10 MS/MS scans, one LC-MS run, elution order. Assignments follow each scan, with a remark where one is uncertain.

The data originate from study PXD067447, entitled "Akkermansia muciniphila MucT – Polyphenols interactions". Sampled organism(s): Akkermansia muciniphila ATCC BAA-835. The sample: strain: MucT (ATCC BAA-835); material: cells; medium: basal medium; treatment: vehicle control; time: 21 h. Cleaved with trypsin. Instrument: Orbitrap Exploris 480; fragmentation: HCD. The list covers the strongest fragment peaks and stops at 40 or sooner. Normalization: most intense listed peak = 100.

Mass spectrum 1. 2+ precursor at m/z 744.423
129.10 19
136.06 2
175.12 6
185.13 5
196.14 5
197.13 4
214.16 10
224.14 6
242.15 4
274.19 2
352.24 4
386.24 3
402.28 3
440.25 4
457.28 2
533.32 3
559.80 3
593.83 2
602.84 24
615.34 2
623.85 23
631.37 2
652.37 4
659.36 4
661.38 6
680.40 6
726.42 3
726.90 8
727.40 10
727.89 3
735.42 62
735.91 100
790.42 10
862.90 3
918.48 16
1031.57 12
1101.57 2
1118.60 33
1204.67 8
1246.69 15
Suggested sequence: QLKSLQEQMKVR (confidence 0.99)
Fragment annotation:
* 735.91 = prec-NH3++
* 735.42 = prec-H2O++
* 1118.60 = y9
* 623.85 = y10++
* 918.48 = y7
* 1246.69 = y10
* 1031.57 = y8
* 790.42 = y6
* 214.16 = a2
* 224.14 = b2-H2O
* 175.12 = y1
* 680.40 = y11++
* 661.38 = y5
* 242.15 = b2
* 352.24 = b3-H2O
* 440.25 = b4-NH3
* 559.80 = y9++
* 533.32 = y4
* 402.28 = y3
* 1101.57 = y9-NH3
* 274.19 = y2
* 615.34 = y10-NH3++
* 457.28 = b4

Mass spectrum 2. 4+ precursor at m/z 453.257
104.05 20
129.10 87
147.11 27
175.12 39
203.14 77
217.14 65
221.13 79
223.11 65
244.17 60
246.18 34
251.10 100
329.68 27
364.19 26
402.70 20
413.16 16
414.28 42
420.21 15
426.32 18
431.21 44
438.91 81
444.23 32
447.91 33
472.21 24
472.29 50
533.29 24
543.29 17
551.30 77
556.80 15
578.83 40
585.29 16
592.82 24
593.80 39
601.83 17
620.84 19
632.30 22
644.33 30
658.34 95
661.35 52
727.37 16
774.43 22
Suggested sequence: ERGEWKKGQSPLGLPK (confidence 0.90)
Fragment annotation:
* 129.10 = y1-H2O
* 244.17 = y2
* 414.28 = y4
* 593.80 = b10++
* 147.11 = y1
* 472.21 = b4
* 727.37 = b13++
* 585.29 = b10-NH3++

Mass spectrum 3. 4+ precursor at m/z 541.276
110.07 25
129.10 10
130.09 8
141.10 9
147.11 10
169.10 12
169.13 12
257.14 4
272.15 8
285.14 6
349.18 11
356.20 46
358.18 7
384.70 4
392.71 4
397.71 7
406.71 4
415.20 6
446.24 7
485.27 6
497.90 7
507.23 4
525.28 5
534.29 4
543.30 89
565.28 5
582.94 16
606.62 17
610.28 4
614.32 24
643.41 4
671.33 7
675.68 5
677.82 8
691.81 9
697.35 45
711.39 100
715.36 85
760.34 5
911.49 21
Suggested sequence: HFYDLSREGNYHVQAVVK (confidence 0.90)
Fragment annotation:
* 110.07 = H immonium
* 606.62 = b15+++
* 582.94 = b14+++
* 129.10 = y1-H2O
* 147.11 = y1
* 691.81 = b11++
* 130.09 = y1-NH3
* 285.14 = b2
* 760.34 = b12++
* 675.68 = y17+++
* 610.28 = b10++
* 507.23 = b12+++
* 643.41 = y6
* 257.14 = a2
Another precursor seems to contribute: KADGLETPVPAPPAMK, charge 3, m/z 541.29; its peaks: y4 446.24, b5 485.27, y5 543.30, y7 711.39, b7 715.36, b9 911.49

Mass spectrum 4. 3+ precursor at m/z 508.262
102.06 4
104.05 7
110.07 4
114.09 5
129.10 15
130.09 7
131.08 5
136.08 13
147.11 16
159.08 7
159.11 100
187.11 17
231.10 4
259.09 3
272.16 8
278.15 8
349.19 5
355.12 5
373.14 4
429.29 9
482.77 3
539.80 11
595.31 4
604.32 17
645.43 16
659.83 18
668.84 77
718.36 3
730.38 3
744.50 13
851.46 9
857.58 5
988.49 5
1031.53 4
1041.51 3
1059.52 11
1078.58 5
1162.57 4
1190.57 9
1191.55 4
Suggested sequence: SVEENLARFQAMK (confidence 0.99)
Fragment annotation:
* 159.11 = a2
* 668.84 = y11++
* 659.83 = y11-H2O++
* 187.11 = b2
* 604.32 = y10++
* 147.11 = y1
* 129.10 = y1-H2O
* 539.80 = y9++
* 851.46 = y7
* 278.15 = y2
* 130.09 = y1-NH3
* 104.05 = M immonium
* 349.19 = y3
* 1078.58 = y9
* 355.12 = internal EEN-H2O
* 102.06 = E immonium
* 231.10 = internal EE-CO
* 373.14 = internal EEN
* 595.31 = y10-H2O++
* 259.09 = internal EE
* 482.77 = y8++

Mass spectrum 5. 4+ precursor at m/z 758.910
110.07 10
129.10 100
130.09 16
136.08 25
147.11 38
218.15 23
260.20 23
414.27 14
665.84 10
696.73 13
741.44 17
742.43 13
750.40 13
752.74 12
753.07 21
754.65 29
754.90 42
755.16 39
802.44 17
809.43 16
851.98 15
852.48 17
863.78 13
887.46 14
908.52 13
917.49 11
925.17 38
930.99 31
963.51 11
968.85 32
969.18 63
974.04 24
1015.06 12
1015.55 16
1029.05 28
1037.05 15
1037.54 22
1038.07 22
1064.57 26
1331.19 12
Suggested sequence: KMSVNNHFKMLVNTTDRAPALGYAILK (confidence 0.90)
Fragment annotation:
* 129.10 = y1-H2O
* 969.18 = y26+++ isotope
* 754.90 = prec-NH3++++ isotope
* 755.16 = prec-NH3++++ 2nd isotope
* 147.11 = y1
* 925.17 = y25+++
* 968.85 = y26+++
* 754.65 = prec-NH3++++
* 136.08 = Y immonium
* 974.04 = y18++
* 260.20 = y2
* 1038.07 = y19++
* 852.48 = y16++ isotope
* 802.44 = y15++
* 809.43 = b22+++
* 130.09 = y1-NH3
* 851.98 = y16++
* 887.46 = b24+++
* 908.52 = y17++
* 863.78 = b23+++
* 110.07 = H immonium
* 665.84 = b11++

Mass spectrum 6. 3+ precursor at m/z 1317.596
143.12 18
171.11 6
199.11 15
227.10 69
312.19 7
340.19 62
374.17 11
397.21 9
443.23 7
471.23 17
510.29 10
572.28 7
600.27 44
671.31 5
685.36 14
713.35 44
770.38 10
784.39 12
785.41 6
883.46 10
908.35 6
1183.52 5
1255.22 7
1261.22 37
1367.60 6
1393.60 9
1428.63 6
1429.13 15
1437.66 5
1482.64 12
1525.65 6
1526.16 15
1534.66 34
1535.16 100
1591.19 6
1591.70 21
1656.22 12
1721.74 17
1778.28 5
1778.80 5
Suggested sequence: AVPEIMELPDAGTLQEGKSTETEMKNGADAEENETES (confidence 0.60) / none of these (confidence 0.40)
Fragment annotation:
* 1535.16 = y29++ isotope
* 340.19 = internal PEI
* 713.35 = internal PEIMEL
* 600.27 = internal PEIME
* 1534.66 = y29++
* 143.12 = a2
* 471.23 = internal PEIM
* 1429.13 = y27++ isotope
* 1526.16 = y29-NH3++
* 374.17 = internal EIM
* 510.29 = b5
* 770.38 = b7
* 883.46 = b8
* 397.21 = b4
* 171.11 = b2
* 1428.63 = y27++
* 1525.65 = y29-H2O++
* 908.35 = y8
* 1591.19 = y30++

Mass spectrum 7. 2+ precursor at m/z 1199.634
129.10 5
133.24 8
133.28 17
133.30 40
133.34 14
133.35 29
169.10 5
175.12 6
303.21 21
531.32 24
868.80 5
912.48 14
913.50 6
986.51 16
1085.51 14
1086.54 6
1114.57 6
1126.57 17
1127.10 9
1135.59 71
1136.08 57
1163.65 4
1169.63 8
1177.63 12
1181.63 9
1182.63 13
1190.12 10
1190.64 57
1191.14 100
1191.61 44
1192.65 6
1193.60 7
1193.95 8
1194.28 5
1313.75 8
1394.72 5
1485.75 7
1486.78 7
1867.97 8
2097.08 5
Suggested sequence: GLTYSRFMEGLKAANIDLDRK (confidence 0.90)
Fragment annotation:
* 1191.14 = prec-H2O++ isotope
* 1190.64 = prec-H2O++
* 531.32 = y4
* 303.21 = y2
* 1126.57 = b20++
* 1085.51 = b9
* 1313.75 = y12
* 1114.57 = y19++
* 129.10 = y1-H2O

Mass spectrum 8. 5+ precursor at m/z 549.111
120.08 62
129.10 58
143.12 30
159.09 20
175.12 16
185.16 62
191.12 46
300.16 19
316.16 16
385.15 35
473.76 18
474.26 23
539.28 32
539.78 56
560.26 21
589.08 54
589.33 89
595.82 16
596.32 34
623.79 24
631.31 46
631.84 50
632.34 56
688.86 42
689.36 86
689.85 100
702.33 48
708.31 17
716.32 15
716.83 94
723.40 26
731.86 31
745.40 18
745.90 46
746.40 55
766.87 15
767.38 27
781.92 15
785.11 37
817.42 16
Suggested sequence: AFGLPDDEKGVLIGKVLKGSSADGVLR (confidence 0.60) / none of these (confidence 0.40)
Fragment annotation:
* 120.08 = F immonium
* 191.12 = a2
* 785.11 = y23+++
* 175.12 = y1
* 716.32 = b7

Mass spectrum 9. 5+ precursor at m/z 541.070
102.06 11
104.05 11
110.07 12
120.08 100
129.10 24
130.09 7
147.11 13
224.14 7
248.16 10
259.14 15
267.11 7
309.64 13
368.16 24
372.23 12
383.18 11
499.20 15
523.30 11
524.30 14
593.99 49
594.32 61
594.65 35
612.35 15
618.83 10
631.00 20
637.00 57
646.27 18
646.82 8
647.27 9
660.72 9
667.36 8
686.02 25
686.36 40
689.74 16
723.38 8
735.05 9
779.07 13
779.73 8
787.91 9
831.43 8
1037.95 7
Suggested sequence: TEHMFFEGDRIDFVREMILSTK (confidence 0.90)
Fragment annotation:
* 120.08 = F immonium
* 594.32 = y15+++ isotope
* 637.00 = y16+++
* 593.99 = y15+++
* 686.36 = y17+++ isotope
* 686.02 = y17+++
* 368.16 = b3
* 129.10 = y1-H2O
* 646.27 = b5
* 499.20 = b4
* 612.35 = y10++
* 147.11 = y1
* 110.07 = H immonium
* 102.06 = E immonium
* 104.05 = M immonium
* 248.16 = y2
* 735.05 = y18+++
* 130.09 = y1-NH3
* 267.11 = internal EH

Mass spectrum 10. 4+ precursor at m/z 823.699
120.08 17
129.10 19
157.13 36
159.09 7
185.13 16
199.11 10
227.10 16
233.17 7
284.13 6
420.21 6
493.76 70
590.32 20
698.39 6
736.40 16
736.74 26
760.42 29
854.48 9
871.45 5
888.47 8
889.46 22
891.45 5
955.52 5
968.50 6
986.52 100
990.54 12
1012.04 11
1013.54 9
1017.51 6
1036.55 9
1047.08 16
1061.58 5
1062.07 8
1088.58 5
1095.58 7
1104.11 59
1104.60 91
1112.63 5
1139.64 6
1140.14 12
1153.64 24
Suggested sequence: AIAEDKFLTKMVFRSLELNVPEGIGLSGEK (confidence 0.90)
Fragment annotation:
* 986.52 = y10
* 493.76 = y10++
* 1104.11 = b19++
* 157.13 = a2
* 760.42 = y8
* 736.74 = b19+++ isotope
* 1153.64 = b20++
* 889.46 = y9
* 590.32 = y6
* 129.10 = y1-H2O
* 120.08 = F immonium
* 736.40 = b19+++
* 227.10 = internal PE
* 185.13 = b2
* 1047.08 = b18++
* 990.54 = b17++
* 199.11 = internal PE-CO
* 1036.55 = y28+++
* 1095.58 = b19-NH3++
* 420.21 = y4
* 284.13 = internal PEG
* 968.50 = y10-H2O
* 698.39 = b18+++
* 871.45 = b8-NH3